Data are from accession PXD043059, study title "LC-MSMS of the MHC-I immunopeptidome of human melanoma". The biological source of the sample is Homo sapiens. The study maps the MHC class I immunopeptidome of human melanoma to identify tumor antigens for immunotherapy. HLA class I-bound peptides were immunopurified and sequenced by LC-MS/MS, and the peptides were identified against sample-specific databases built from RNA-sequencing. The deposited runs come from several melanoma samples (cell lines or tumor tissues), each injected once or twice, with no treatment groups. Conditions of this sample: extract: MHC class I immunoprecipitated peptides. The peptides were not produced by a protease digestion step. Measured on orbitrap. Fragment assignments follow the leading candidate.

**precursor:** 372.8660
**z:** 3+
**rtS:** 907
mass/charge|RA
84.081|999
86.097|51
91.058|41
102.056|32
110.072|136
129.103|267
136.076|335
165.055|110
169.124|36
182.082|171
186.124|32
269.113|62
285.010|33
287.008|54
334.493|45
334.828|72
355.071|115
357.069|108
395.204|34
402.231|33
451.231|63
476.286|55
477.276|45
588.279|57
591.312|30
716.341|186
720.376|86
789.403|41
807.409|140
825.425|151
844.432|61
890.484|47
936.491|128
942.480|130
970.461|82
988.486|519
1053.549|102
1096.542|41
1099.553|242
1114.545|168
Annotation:
* 182.082 = y1 +Y
* 269.113 = y2 +S
* 588.279 = y4 +RY
* 716.341 = y5 +Q
* 844.432 = y6 +K
* 451.231 = y7^2 +G
* 988.486 = y8 +S
* 84.081 = K-NH3 immonium
* 136.076 = Y immonium
Proposed peptides:
1. KSGKQRYSY 0.99
Precursor error: +3.4 ppm
Explained intensity: 48%
Bonds covered: 7 of 8
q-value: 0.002
Protein: Endoplasmic reticulum-Golgi intermediate compartment protein 1 (ERGIC1, Q969X5)
Protein positions: 199-207
Neutral mass: 1115.576 Da